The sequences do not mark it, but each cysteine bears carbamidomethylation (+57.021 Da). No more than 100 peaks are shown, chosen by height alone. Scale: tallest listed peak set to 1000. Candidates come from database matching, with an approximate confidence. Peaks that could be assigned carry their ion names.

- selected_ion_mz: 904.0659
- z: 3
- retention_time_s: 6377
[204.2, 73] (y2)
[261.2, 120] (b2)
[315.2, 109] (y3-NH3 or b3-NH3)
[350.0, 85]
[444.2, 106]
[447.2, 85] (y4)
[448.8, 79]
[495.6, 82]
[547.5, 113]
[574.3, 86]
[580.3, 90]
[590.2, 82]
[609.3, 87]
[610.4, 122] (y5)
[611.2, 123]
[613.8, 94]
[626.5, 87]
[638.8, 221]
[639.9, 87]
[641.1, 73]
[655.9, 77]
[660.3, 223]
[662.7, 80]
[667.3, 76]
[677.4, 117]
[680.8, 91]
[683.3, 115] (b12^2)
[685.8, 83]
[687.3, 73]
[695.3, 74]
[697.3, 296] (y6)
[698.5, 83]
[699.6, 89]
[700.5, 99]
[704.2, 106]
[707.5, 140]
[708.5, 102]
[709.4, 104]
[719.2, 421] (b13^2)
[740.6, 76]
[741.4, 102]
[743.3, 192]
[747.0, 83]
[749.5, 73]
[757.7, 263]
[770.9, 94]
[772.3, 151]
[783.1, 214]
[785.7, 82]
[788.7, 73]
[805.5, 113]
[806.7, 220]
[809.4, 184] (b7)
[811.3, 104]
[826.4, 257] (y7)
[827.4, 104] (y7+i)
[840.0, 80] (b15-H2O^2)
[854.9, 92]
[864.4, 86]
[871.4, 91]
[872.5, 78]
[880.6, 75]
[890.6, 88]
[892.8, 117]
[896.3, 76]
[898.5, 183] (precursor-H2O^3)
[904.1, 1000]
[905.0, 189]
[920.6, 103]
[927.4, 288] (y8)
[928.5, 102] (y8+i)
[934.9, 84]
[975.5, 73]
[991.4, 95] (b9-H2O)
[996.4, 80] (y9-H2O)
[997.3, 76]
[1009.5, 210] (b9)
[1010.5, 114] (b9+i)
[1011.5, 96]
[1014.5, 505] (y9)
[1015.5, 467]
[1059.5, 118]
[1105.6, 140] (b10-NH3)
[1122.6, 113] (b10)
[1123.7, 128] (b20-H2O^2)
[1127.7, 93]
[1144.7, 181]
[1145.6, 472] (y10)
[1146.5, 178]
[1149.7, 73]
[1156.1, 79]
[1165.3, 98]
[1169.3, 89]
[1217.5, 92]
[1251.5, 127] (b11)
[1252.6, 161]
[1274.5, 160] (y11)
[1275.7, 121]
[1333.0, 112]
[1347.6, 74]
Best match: LFASDM(+15.99)QSLIENAEMSTESYDQGK (very strong)
Calculated monoisotopic mass: 2709.1786 Da; Error: -1.0 ppm; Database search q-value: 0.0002; Precursor neutral mass: 2709.176 Da; Peptide ends: one end was not made by the enzyme; Stretches of unproven order: L1-F2, A3-Q7, S8-L9, D21-Q22, G23-K24

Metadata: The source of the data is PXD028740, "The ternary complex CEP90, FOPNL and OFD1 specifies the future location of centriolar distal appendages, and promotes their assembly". Source organism: Homo sapiens. Sample details: strain: HEK293 Flp-In T-REx; material: centrosome-nucleus complexes; extract: streptavidin pull-down (BioID). The peptides result from digestion with trypsin. The instrument in this experiment was Orbitrap Fusion; ions were fragmented by CID. Fragment masses are of low resolution, good to about 0.5 m/z.